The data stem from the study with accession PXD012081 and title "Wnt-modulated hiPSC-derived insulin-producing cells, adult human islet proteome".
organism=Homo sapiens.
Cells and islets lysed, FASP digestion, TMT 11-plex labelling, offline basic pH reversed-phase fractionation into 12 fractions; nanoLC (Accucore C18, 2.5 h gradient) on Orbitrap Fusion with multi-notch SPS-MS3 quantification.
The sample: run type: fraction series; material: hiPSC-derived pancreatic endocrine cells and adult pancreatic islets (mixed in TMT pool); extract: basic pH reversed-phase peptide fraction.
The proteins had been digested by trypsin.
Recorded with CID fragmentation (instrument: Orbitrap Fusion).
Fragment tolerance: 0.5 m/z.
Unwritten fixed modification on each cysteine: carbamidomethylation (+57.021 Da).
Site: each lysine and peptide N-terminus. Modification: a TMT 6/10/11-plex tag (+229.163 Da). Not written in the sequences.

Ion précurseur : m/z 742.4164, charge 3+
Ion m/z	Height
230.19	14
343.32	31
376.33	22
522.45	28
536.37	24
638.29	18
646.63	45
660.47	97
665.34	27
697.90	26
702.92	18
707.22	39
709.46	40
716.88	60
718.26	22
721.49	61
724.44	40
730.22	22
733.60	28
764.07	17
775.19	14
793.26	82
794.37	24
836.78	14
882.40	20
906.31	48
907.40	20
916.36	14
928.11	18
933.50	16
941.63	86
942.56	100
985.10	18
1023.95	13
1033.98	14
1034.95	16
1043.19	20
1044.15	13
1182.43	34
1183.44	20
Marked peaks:
| m/z | ion |
|---|---|
| 376.33 | y1 |
| 536.37 | y2 |
| 665.34 | y3 |
| 793.26 | y4 |
| 906.31 | y5 |
| 522.45 | y6 2+ |
| 941.63 | y14 2+ |
| 343.32 | b1 |
| 882.40 | b6 |
| 1182.43 | b9 |
| 660.47 | b10 2+ |
| 716.88 | b11 2+ |
| 775.19 | y4-H2O |
| 916.36 | b14-H2O 2+ |
| 836.78 | y12 2+ or b13-H2O 2+ |
| 794.37 | y4 isotope |
| 907.40 | y5 isotope |
| 1183.44 | b9 isotope |
Candidate: IPISLETQAHIQECK
Estimated confidence: 99%
Precursor mass error: -0.8 ppm
Matched intensity: 52%
Bond coverage: 8 of 14
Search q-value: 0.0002
Protein: Mucolipin-1 (MCOLN1, Q9GZU1)
Residues: 271-285
Organism: Homo sapiens
Measured neutral mass: 2224.227 Da